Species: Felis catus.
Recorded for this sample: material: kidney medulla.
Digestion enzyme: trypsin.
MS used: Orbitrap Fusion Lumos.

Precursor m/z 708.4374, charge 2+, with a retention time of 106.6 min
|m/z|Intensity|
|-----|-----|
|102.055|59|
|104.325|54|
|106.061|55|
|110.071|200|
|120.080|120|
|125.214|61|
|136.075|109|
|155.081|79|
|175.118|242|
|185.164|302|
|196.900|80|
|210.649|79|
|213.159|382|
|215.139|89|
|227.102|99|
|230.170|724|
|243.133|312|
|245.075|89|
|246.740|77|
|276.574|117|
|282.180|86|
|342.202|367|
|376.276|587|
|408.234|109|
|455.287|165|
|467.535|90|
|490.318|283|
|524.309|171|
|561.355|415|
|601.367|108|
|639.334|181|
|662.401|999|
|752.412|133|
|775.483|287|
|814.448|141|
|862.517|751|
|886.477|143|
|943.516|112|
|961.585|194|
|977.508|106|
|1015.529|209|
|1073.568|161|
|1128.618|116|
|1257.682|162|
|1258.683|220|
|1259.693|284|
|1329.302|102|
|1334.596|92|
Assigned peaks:
* 376.28 = y1
* 490.32 = y2
* 561.36 = y3
* 662.40 = y4
* 775.48 = y5
* 862.52 = y6
* 961.59 = y7
* 213.16 = b2
* 342.20 = b3
* 455.29 = b4
* 185.16 = a2
* 215.14 = internal IT
* 243.13 = internal LE
* 102.06 = Imm-E
* 230.17 = intact tag
Best match: VLELVSITANK(tmt) (0.99)
Mods: a TMT 6/10/11-plex tag on K11
Calculated mass: 1414.8598 Da
Mass error: +0.3 ppm
Bonds covered: 9 of 10
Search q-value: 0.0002
Protein match: Serine hydroxymethyltransferase (SHMT2, A0ABI7YGU1)
Position in protein: 727-737
Order taken from the database: V1-L2